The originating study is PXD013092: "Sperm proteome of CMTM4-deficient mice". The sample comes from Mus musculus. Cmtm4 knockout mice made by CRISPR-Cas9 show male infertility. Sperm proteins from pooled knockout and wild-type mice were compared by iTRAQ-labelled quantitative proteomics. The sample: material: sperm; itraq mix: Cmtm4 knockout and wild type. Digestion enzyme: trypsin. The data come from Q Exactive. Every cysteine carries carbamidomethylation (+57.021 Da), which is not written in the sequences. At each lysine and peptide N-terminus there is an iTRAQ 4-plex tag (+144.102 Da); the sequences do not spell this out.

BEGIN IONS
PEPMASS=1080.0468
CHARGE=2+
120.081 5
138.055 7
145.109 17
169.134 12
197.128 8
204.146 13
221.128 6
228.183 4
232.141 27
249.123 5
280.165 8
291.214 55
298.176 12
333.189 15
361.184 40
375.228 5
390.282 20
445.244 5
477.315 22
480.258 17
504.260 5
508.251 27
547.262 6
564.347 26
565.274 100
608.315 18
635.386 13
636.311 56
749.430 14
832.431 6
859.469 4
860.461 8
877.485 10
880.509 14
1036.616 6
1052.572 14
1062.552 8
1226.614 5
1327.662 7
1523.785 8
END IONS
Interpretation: SEFGAPVTFSDQNASSVK
Estimated probability: 99%
Precursor error: +0.2 ppm | Share of listed intensity explained: 91% | Cleavages seen: 14 of 17 | Protein: Dynein axonemal intermediate chain 3 (Dnai3, B2RY71) | Residues: 193-210 | Species: Mus musculus | Observed mass: 2158.079 Da | Residues whose order the peaks leave open: P6-V7, F9-D11
Peak identities:
y1: 291.214
y2: 390.282
y3: 477.315
y4: 564.347
y5: 635.386
y6: 749.430
y7: 877.485
y10: 1226.614
y11: 1327.662
y13: 1523.785
b1: 232.141
b2: 361.184
b3: 508.251
b4: 565.274
b5: 636.311
b7: 832.431
y7-H2O: 859.469
y7-NH3: 860.461
b4-H2O: 547.262
a1: 204.146
a2: 333.189
a3: 480.258
a5: 608.315
internal PV-CO: 169.134
internal PV: 197.128
internal TF-CO: 221.128
internal TF: 249.123
internal PVT-H2O: 280.165
internal PVT: 298.176
internal PVTF: 445.244
imm(F): 120.081
intact tag: 145.109